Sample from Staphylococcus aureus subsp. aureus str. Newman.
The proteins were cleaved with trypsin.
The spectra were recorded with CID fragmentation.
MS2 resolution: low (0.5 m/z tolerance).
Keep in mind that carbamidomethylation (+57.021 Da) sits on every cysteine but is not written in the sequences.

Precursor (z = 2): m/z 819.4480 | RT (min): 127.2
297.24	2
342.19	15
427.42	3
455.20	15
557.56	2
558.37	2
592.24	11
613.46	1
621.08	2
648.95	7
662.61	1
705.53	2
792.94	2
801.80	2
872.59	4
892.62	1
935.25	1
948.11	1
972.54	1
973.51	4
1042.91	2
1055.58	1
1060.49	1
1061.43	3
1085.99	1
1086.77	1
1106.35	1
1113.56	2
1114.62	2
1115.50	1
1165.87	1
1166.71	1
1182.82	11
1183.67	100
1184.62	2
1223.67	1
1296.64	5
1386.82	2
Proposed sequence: DLLIPITEVDNYPK[Label:13C(6)15N(2)] (99%)
Formula: C69[13C]6H120N14[15N]2O24
Calculated mass: 1636.8803 Da
Mass error: +0.7 ppm
Matched intensity: 78%
Protein: Ribonuclease J 2 (rnj2, Q99UJ7)
Protein positions: 280-293
Protein's organism: Staphylococcus aureus
Precursor neutral mass: 1636.881 Da
Order taken from the database: D1-L2, P5-I6, E8-N11, P13-K14
Peak identities:
b3 342.19
a4 427.42
b4 455.20
y10++ 592.24
y11++ 648.95
y12++ 705.53
y7 872.59
y8 973.51
y10 1183.67
y10 13C 1184.62
b11 1223.67
y11 1296.64
b12 1386.82